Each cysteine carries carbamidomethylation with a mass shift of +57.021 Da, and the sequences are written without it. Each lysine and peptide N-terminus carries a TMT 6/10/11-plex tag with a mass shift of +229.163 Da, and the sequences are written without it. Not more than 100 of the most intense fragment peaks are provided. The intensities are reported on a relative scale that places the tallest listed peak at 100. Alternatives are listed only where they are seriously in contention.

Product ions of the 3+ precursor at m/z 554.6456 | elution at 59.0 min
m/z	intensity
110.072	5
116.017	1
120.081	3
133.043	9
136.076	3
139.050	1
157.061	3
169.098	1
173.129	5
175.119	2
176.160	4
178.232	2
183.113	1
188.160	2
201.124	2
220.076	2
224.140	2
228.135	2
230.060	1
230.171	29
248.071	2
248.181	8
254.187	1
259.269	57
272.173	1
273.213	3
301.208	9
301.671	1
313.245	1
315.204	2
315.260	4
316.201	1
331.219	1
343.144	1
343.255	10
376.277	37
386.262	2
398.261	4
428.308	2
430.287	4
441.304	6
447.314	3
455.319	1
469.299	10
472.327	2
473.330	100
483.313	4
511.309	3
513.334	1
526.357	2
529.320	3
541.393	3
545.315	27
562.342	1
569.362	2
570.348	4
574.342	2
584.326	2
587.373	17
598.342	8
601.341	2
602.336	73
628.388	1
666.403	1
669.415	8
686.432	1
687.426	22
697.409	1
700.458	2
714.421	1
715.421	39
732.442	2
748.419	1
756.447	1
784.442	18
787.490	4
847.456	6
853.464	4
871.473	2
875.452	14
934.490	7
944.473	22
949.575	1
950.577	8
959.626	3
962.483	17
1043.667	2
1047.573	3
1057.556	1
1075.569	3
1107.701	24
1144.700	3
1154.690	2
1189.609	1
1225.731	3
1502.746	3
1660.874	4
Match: LSN[+0.9840]GICSLNPK
Probability: 0.99
Runners-up: nothing close
Molecular formula: C66[13C]8H126N16[15N]2O22S
Monoisotopic mass: 1660.9224 Da
Error: -4.5 ppm
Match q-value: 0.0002
Protein match: Ribonuclease R (rnr, O32231)
Species: Bacillus subtilis
Measured neutral mass: 1660.915 Da
Residues whose order the peaks leave open: none
Fragment ions:
C(cam) immonium	133.043
int SL-CO	173.129
int SL-H2O	183.113
int SL	201.124
int CS-CO	220.076
int LN	228.135
int CS-H2O	230.060
cleaved tag	230.171
int CS	248.071
a1	315.260
b1	343.255
y1	376.277
b2	430.287
y2-H2O	455.319
y2	473.330
b3	545.315
y3-H2O	569.362
y3-NH3	570.348
a4	574.342
b4-H2O	584.326
y3	587.373
b4	602.336
a5	687.426
b5-H2O	697.409
y4	700.458
b5	715.421
y5	787.490
a6	847.456
b6	875.452
a7	934.490
b7-H2O	944.473
b7	962.483
a8	1047.573
b8-H2O	1057.556
b8	1075.569
b9	1189.609

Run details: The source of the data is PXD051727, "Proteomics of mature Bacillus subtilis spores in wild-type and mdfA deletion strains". The sample material stems from Bacillus subtilis PY79. Sample conditions: strain: PY79; material: mature spores; extract: high pH reversed-phase peptide fraction; fraction: 5. Protein digestion was performed with trypsin. Spectra from Orbitrap Fusion.